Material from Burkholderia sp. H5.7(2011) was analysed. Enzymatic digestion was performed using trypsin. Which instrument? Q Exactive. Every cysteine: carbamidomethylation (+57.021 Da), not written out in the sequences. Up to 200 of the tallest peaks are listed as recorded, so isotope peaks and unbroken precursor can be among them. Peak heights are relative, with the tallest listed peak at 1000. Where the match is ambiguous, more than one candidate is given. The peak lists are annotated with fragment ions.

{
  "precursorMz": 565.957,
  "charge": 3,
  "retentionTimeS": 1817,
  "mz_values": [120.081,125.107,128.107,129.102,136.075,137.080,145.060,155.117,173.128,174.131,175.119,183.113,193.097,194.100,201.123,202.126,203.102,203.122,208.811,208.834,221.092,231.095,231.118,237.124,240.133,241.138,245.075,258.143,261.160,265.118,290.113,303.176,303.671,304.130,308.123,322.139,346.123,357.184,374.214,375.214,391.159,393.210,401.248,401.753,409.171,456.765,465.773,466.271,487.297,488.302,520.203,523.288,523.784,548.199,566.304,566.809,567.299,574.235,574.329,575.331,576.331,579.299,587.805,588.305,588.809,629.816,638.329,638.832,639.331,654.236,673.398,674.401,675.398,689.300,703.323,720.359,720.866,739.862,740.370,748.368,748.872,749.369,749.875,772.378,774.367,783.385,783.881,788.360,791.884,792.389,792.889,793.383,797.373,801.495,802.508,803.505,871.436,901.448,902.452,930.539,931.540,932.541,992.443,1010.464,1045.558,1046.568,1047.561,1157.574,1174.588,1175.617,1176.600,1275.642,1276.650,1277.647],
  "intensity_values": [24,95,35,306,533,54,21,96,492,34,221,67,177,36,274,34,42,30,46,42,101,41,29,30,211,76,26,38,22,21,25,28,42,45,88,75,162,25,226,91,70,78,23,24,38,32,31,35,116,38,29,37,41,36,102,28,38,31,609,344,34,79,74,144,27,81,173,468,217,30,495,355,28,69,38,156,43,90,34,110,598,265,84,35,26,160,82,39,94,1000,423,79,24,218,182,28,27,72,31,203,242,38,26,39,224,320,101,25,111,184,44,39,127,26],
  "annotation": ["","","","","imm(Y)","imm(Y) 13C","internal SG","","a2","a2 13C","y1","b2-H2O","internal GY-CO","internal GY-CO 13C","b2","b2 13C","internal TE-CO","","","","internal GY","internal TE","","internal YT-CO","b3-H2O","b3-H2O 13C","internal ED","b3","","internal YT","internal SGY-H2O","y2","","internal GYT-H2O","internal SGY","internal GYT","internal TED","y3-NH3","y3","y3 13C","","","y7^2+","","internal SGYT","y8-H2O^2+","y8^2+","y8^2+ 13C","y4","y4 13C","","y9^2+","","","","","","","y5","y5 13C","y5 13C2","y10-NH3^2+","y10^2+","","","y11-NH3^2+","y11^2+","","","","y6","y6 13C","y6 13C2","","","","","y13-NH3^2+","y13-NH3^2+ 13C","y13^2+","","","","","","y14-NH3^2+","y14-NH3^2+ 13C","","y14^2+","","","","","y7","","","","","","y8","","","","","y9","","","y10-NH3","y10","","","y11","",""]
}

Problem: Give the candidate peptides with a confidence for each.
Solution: LSGYTEDEKVSIAQR
Reliability: high

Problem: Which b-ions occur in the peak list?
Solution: b2 and b3.

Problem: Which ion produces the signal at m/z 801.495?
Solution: The ion at m/z 801.495 is y7, corresponding to the last 7 residues (KVSIAQR), charge 1+.

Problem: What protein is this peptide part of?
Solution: Lon protease (lon, A0AA88Z565, Burkholderia cepacia), residues 492 to 506; the same sequence is also encoded elsewhere (other genes: 1).